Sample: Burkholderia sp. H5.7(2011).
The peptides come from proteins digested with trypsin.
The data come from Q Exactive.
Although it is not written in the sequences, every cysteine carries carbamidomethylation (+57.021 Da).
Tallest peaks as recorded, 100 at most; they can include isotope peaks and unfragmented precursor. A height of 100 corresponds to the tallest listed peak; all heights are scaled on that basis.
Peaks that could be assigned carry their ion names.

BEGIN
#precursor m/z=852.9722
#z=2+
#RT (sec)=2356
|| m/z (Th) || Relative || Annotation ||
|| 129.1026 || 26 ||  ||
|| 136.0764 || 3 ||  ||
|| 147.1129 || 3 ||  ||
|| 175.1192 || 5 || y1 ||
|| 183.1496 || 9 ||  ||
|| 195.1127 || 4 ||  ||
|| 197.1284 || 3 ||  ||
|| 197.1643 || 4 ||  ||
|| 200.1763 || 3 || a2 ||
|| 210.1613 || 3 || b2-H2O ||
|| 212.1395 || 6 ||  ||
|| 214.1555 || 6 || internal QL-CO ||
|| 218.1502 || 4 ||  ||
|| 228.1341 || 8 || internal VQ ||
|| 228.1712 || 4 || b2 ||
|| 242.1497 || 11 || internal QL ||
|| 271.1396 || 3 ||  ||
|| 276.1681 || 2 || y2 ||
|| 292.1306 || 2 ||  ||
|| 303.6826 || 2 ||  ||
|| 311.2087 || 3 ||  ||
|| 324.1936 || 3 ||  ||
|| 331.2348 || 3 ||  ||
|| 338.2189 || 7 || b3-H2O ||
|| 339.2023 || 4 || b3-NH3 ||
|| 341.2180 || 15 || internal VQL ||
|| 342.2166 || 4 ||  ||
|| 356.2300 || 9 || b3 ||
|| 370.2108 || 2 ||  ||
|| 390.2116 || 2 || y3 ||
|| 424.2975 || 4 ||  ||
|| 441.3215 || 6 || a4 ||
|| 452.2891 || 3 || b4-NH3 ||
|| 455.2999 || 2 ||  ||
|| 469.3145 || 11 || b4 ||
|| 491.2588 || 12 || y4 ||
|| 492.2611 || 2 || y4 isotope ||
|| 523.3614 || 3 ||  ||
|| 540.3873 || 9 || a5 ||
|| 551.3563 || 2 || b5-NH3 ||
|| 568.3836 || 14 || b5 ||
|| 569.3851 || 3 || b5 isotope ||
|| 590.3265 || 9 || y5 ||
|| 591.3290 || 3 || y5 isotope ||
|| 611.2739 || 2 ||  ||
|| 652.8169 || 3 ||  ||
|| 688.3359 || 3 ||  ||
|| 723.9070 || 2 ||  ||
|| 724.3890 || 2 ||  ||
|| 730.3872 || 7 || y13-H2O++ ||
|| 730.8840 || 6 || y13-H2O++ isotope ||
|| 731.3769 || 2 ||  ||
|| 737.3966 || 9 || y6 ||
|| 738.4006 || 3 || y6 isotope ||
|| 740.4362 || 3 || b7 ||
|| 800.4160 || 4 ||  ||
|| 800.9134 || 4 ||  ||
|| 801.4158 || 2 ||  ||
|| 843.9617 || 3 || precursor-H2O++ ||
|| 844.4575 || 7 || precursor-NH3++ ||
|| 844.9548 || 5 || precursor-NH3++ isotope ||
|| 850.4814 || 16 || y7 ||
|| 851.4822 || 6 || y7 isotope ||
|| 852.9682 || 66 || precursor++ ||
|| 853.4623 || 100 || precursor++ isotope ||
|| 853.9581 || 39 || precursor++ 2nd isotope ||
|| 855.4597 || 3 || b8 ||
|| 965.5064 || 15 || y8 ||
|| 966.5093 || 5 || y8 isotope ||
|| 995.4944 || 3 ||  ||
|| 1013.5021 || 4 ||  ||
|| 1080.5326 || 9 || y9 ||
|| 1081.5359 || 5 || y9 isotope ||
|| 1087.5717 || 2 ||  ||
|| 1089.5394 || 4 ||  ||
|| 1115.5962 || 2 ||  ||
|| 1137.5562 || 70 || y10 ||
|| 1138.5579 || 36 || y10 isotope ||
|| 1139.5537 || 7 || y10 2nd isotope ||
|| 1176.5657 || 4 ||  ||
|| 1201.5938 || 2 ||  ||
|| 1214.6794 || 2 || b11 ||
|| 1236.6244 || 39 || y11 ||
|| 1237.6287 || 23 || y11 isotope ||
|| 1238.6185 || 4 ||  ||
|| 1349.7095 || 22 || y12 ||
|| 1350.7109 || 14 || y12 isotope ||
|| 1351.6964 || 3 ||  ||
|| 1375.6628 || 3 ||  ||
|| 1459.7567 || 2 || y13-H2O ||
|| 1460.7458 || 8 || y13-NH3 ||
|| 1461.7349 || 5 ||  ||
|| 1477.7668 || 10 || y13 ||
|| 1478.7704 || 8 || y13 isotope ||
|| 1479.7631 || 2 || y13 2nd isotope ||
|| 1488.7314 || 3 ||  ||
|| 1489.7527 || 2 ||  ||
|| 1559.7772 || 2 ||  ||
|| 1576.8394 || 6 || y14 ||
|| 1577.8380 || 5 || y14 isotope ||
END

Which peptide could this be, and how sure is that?
KVQLVGDDLFVTNTR
Conf.: very strong, 99%